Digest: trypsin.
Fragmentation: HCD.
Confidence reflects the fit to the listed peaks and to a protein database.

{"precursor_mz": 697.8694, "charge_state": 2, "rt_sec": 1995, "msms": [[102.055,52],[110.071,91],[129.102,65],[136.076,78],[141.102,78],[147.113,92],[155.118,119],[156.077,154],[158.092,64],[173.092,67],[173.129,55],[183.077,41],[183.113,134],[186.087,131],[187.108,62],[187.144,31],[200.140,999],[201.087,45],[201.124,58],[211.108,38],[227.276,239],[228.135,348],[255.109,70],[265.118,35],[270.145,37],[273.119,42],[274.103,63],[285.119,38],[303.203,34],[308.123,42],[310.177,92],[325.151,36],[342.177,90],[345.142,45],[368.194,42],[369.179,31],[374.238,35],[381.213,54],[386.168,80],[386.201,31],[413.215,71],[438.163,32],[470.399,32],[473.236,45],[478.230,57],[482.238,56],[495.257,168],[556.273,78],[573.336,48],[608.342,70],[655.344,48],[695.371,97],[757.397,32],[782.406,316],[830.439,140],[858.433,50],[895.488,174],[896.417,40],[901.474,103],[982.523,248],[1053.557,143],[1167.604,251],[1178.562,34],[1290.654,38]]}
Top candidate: NINASISSINAYK
Confidence: confident
PTMs: none | Chemical formula: C60H99N17O21 | Mass error: +2.9 ppm | Matched intensity: 65% | Bond coverage: 11 of 12 | Precursor neutral mass: 1393.724 Da | Residues whose order the peaks leave open: N1-I2
Matched peaks: y1-H2O 129.102 | Y immonium 136.076 | y1 147.113 | NA-CO internal 158.092 | SI-CO internal 173.129 | SI-H2O internal 183.113 | NA internal 186.087 | a2 200.140 | SI internal 201.124 | b2-NH3 211.108 | b2 228.135 | NAS-H2O internal 255.109 | NAS internal 273.119 | y2 310.177 | b3-NH3 325.151 | b3 342.177 | y3 381.213 | INAS internal 386.201 | b4 413.215 | y4-NH3 478.230 | b5-H2O 482.238 | y4 495.257 | y5 608.342 | y6 695.371 | y7 782.406 | y8 895.488 | y9 982.523 | y10 1053.557 | y11 1167.604